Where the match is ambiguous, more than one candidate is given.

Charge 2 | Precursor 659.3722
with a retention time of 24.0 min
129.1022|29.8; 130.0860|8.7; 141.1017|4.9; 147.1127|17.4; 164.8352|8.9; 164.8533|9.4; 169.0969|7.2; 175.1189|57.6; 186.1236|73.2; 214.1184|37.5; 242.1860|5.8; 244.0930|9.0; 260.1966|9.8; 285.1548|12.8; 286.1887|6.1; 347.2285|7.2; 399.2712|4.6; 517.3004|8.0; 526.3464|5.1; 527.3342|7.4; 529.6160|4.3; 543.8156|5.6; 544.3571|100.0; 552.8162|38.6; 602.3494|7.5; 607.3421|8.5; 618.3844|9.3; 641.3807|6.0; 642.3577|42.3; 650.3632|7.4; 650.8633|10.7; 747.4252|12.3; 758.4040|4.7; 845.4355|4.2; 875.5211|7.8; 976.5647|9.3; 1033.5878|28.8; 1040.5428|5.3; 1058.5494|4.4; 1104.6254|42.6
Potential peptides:
- NVAGTKEGTLSIK	99%
PTMs: none
Precursor mass error: -0.1 ppm
Bonds covered: 10 of 12
Protein match: Titin (Ttn, A2ASS6)
Protein positions: 21848-21860
Species: Mus musculus
Observed mass: 1316.730 Da
Order not fixed by the main ion series: G8-L10
Matched peaks: 129.1022 is y1-18 | 130.0860 is y1-17 | 147.1127 is y1 | 186.1236 is a2 | 214.1184 is b2 | 242.1860 is y2-18 | 260.1966 is y2 | 285.1548 is b3 | 347.2285 is y3 | 517.3004 is y10^2 | 543.8156 is y11-18^2 | 552.8162 is y11^2 | 602.3494 is y12^2 | 618.3844 is y6 | 650.3632 is parent-18^2 | 650.8633 is parent-17^2 | 747.4252 is y7 | 875.5211 is y8 | 976.5647 is y9 | 1033.5878 is y10 | 1040.5428 is b11-18 | 1058.5494 is b11 | 1104.6254 is y11

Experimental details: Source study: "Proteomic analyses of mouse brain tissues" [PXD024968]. Sample organism: Mus musculus. Tissue proteins run briefly into an SDS-PAGE gel, single band excised, trypsin digested; label-free shotgun LC-MS/MS on a Q Exactive HF; Mascot search against mouse SwissProt. Peptides were produced with trypsin as the protease. The fragmentation method was HCD, and the measurements were made on Q Exactive HF.